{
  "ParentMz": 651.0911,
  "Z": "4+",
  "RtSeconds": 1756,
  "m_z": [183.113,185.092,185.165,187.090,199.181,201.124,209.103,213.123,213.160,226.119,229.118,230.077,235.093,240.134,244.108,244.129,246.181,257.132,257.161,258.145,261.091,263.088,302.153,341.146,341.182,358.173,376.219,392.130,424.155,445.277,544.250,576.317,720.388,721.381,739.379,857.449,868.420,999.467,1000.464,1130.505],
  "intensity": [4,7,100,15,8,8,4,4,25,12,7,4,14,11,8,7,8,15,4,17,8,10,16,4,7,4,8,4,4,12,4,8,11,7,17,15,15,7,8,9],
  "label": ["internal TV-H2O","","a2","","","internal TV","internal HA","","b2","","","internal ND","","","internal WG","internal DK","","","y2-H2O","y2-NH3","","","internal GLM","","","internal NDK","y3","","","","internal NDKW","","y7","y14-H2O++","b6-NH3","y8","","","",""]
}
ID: VLNDKWGIESGLMTTVHATTATQK (confidence 60%)

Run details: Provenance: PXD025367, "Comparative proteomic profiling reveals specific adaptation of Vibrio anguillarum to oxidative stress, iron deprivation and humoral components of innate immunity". Sample: Vibrio anguillarum. The study examines how the fish pathogen Vibrio anguillarum adapts its proteome to conditions mimicking vibriosis: growth phase, oxidative stress, iron limitation and exposure to salmon serum (complement). Cell pellets and secretomes were profiled by label-free proteomics. Peptides were produced with trypsin as the protease. The mass spectrometer used was Q Exactive, with HCD as the fragmentation method.